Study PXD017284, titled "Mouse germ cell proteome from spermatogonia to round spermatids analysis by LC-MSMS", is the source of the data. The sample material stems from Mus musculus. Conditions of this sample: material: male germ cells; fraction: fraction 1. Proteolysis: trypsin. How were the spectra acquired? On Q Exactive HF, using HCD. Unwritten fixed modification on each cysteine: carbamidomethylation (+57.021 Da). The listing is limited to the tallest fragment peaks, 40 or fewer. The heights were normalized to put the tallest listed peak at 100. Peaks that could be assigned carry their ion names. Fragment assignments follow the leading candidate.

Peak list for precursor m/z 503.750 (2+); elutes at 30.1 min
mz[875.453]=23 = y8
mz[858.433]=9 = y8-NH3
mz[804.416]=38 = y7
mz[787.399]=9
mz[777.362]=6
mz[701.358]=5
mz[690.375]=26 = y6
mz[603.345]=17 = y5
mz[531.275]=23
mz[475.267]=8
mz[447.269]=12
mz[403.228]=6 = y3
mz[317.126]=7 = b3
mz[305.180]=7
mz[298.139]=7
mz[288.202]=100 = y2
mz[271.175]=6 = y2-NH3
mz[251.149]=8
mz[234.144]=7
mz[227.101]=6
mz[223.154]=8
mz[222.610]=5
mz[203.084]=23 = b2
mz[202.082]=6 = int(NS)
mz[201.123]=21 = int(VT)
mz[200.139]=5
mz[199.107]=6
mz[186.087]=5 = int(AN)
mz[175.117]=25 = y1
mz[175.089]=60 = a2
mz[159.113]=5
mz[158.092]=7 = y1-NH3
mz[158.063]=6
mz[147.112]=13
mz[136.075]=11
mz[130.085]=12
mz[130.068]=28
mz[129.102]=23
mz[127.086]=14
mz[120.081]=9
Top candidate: MANSVTDLR
Match probability: 99%
Mods: none
Monoisotopic mass: 1005.4913 Da
Explained intensity: 61%
Bond coverage: 7 of 8
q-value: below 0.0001
Source protein: N-alpha-acetyltransferase 35, NatC auxiliary subunit (Naa35, Q6PHQ8)
Location: 184-192
Species: Mus musculus
Precursor neutral mass: 1005.485 Da